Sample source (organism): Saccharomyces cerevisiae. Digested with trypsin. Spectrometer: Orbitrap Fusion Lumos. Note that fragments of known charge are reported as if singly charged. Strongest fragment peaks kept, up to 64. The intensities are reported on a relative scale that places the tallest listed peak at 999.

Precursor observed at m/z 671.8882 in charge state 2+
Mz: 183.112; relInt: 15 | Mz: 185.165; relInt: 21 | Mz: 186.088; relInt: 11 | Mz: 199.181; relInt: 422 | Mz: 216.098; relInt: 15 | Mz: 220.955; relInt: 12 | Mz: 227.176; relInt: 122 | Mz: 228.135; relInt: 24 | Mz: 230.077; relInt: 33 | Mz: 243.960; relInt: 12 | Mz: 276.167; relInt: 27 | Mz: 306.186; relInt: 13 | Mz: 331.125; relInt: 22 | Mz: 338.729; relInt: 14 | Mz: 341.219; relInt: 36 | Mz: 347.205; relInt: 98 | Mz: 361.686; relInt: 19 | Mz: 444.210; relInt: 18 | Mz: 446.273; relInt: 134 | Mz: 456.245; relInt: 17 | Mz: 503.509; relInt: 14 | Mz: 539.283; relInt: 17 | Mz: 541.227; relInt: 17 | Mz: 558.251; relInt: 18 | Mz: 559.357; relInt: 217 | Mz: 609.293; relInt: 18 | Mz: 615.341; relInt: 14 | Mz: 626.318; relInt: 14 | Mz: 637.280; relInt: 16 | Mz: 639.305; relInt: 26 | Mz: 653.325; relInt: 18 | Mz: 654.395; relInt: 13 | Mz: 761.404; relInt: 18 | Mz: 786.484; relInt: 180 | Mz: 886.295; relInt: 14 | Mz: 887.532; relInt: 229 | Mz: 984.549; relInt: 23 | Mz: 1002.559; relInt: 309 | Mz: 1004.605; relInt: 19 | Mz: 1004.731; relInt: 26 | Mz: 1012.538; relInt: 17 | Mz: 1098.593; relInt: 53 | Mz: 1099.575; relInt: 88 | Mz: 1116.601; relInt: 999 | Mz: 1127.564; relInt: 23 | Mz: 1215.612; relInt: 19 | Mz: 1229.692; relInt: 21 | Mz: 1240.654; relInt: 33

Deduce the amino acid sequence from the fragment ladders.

With m/z 671.8882 and charge 2+, the precursor has a neutral mass of 1341.762 Da.

Here is the y series, read from the C-terminus and starting from water plus a proton (19.018):
y2 276.167: +257.149 = a gap that fits E + K, or R + T (order open)
y3 347.205: +71.038 = A
y4 446.273: +99.068 = V
y5 559.357: +113.084 = L/I
y7 786.484: +227.127 = a gap that fits A + R, or L/I + N, or Q + V (order open)
y8 887.532: +101.048 = T
y9 1002.559: +115.027 = D
y10 1116.601: +114.042 = N
y11 1229.692: +113.091 = L/I
End of the y ladder to MH+: 113.08 = L/I

b series, read from the N-terminus, beginning at a proton (1.007):
b2 227.176: +226.169 = tentatively L/I + L/I
b3 341.219: +114.043 = N
b4 456.245: +115.026 = D

So far the sequence reads LLNDT{227.127}LVA{257.149}, with masses in place of the unread parts. L = Leu or Ile.

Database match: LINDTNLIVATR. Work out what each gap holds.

NL weighs 227.127, for the gap of 227.127.
TR weighs 257.149, for the gap of 257.149.
The peptide's calculated mass is 1341.762 Da.

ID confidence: almost certain
Ion assignments: 199.181 a_2+, 216.098 int(TN), 227.176 b_2+, 228.135 int(IN), 230.077 int(ND), 276.167 y_2+, 331.125 int(NDT), 341.219 b_3+, 347.205 y_3+, 444.210 int(INDT), 446.273 y_4+, 456.245 b_4+, 539.283 b_5-H2O+, 559.357 y_5+, 615.341 y_11++, 653.325 b_6-H2O+, 786.484 y_7+, 887.532 y_8+, 984.549 y_9-H2O+, 1002.559 y_9+, 1098.593 y_10-H2O+, 1099.575 y_10-NH3+, 1116.601 y_10+, 1229.692 y_11+